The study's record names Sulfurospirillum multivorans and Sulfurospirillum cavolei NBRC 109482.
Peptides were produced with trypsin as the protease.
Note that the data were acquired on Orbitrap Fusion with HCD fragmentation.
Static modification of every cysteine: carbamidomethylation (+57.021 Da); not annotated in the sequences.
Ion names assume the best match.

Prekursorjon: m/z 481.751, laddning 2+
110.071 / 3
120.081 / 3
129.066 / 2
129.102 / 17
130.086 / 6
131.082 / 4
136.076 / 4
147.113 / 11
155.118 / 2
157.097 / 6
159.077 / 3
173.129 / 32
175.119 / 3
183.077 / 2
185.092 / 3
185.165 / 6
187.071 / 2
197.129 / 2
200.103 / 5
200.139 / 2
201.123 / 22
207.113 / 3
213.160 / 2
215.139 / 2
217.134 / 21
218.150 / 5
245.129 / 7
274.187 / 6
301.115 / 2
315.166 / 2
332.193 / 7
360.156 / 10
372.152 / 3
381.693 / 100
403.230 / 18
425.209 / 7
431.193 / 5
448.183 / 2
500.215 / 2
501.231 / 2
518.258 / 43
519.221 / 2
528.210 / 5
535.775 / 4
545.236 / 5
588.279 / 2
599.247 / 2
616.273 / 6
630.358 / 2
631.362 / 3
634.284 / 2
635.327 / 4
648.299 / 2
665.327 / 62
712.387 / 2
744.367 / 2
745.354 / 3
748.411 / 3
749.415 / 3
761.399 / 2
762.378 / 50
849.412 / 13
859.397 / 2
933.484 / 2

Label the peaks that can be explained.
120.081: imm(F)
129.102: y(1)-H2O
130.086: y(1)-NH3
147.113: y(1)
157.097: SP-CO internal
159.077: DA-CO internal
173.129: a(2)
185.092: SP internal
187.071: DA internal
200.139: y(2)-H2O
201.123: b(2)
217.134: PF-CO internal
218.150: y(2)
245.129: PF internal
301.115: DAN internal
315.166: y(3)-NH3
332.193: y(3)
360.156: PFD internal
372.152: DANA internal
381.693: y(7)^2
403.230: y(4)
425.209: y(8)^2
431.193: PFDA internal
448.183: FDAN internal
501.231: y(5)-NH3
518.258: y(5)
545.236: PFDAN internal
616.273: PFDANA internal
648.299: y(6)-NH3
665.327: y(6)
744.367: y(7)-H2O
745.354: b(7)
762.378: y(7)
849.412: y(8)

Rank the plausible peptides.
ISPFDANAK
Certainty: very high

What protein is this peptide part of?
Peptide chain release factor 2 (prfB, A0A2D3WGP3, Sulfurospirillum cavolei), residues 203 to 211; number of other genes with the same peptide: 1.

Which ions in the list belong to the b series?
b2 and b7.

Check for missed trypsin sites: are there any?
No.

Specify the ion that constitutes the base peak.
m/z 381.693 represents y(7)^2, namely the last 7 residues (PFDANAK), charge 2+.